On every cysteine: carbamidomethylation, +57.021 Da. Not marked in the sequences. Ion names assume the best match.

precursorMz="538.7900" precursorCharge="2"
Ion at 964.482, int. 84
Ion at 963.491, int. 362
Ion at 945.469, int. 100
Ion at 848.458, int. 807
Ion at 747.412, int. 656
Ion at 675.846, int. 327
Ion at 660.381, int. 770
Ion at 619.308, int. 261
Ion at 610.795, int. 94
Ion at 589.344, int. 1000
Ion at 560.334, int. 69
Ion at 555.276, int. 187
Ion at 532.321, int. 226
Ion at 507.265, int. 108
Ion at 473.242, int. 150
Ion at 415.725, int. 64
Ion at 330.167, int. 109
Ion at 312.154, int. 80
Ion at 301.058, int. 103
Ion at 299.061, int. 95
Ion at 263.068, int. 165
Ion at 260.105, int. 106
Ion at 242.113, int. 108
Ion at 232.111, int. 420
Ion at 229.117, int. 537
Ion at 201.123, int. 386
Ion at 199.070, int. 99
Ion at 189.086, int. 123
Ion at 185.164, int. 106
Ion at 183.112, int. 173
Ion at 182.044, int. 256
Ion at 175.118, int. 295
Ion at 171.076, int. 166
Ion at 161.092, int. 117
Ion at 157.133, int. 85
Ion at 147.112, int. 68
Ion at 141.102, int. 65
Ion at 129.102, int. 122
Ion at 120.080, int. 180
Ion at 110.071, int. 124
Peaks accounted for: 175.118: y1+, 532.321: y4+, 589.344: y5+, 660.381: y6+, 747.412: y7+, 848.458: y8+, 963.491: y9+, 229.117: b2+, 330.167: b3+, 415.725: y8-H2O++, 945.469: y9-H2O+, 473.242: y9-H2O++, 312.154: b3-H2O+, 201.123: a2+, 161.092: internal-TS-CO, 171.076: internal-TS-H2O, 189.086: internal-TS, 120.080: Imm-F
Likeliest peptide: LDTSAGPFLR
Certainty: 99%
Other candidates: none in contention
PTMs: none
Chemical formula: C48H77N13O15
Mass error: -0.7 ppm
Observed mass: 1075.565 Da

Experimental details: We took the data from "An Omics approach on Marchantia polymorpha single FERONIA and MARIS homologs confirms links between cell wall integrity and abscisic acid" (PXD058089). Sampled organism(s): Marchantia polymorpha. The sample: run type: fraction series; material: thallus with rhizoids; pooled conditions: Tak-1, Tak-2, Mpfer-1, Mpmri-1; extract: strong cation exchange fractionation; fraction: SCX fraction 7. Peptides were produced with trypsin as the protease. Fragmentation was carried out by HCD, with Q Exactive Plus as the instrument.